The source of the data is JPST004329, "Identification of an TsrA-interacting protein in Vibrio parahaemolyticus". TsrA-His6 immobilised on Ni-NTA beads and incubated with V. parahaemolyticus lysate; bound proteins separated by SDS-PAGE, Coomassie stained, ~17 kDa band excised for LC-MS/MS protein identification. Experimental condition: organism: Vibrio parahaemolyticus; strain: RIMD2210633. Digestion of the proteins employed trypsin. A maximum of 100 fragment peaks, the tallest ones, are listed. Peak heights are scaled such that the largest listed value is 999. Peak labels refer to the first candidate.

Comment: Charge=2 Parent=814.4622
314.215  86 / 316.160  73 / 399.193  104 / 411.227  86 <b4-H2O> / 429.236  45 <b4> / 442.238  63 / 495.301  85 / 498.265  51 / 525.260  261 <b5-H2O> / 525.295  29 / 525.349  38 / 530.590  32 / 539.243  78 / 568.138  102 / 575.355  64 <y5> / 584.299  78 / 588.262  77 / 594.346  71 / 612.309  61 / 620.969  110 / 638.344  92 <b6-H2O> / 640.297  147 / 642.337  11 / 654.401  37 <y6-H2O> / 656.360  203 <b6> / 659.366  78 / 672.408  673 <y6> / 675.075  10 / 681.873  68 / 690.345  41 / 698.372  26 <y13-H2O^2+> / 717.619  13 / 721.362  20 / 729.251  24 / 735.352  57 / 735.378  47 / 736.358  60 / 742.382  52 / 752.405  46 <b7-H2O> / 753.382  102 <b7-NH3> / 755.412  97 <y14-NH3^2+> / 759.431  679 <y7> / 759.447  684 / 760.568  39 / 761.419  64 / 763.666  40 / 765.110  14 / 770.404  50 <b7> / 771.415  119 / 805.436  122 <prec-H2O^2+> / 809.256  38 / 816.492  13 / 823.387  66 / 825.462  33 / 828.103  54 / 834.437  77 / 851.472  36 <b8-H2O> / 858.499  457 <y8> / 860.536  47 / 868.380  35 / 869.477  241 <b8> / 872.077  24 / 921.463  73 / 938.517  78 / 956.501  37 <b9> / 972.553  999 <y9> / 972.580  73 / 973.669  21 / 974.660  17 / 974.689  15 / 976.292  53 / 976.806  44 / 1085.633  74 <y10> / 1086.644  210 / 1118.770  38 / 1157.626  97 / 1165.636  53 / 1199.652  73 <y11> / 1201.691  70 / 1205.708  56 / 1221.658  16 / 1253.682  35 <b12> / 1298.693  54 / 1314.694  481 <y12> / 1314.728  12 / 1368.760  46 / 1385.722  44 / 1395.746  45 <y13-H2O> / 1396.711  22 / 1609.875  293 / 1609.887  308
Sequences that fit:
1) TLVDNLNVSPSLLSR, 99%
PTMs: none
Theoretical neutral mass: 1626.8941 Da
Mass error: +9.7 ppm
Share of listed intensity explained: 51%
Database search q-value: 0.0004
Stretches of unproven order: T1-V3, S11-L12, L13-R15